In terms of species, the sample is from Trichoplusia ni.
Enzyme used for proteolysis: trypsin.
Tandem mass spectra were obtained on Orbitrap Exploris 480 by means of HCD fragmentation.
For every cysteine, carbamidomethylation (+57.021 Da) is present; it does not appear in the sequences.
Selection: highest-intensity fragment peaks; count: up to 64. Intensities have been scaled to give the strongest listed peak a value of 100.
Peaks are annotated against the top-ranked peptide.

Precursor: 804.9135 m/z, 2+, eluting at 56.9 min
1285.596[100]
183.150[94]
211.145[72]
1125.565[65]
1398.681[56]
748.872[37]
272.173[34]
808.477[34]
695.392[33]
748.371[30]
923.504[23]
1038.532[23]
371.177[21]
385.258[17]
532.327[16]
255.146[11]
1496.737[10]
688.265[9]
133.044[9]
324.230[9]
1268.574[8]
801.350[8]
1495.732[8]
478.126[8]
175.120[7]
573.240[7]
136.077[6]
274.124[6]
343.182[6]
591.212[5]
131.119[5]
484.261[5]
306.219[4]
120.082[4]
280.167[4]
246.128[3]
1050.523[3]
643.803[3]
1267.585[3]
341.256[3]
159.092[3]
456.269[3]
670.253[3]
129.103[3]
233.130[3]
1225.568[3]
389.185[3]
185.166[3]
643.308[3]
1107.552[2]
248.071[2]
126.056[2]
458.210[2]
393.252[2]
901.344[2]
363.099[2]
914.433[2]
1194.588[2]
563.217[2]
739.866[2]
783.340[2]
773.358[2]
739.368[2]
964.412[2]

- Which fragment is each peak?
  y1 +R	175.120
y2 +P	272.173
y3 +L	385.258
y4 +F	532.327
y5 +Y	695.392
y6 +I	808.477
y7 +D	923.504
y8 +D	1038.532
y9 +S	1125.565
y10 +C	1285.596
y11 +L	1398.681
y12 +P	1495.732
y12++	748.371
b2 +LP	211.145
b3 +L	324.230
b4 +C	484.261
b7 +SDD	801.350
b8 +I	914.433
y2-NH3	255.146
y9-H2O	1107.552
y10-H2O	1267.585
y10-NH3	1268.574
y12-H2O++	739.368
b3-H2O	306.219
b7-H2O	783.340
a2	183.150
a4	456.269
a7	773.358
int(LC-CO)	246.128
int(CS)	248.071
int(LC)	274.124
int(CSD)	363.099
int(PLC)	371.177
int(PLCS)	458.210
int(CSDD)	478.126
int(PLCSD)	573.240
int(PLCSDD)	688.265
Imm-F	120.082
Imm-C(cam)	133.044
Imm-Y	136.077
y12-H2O++ M+1	739.866
y12++ M+1	748.872
y12 M+1	1496.737

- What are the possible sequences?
  LPLCSDDIYFLPR
Probability: 0.90
Next best: n/a

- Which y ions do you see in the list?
  y1, y2, y3, y4, y5, y6, y7, y8, y9, y10, y11 and y12.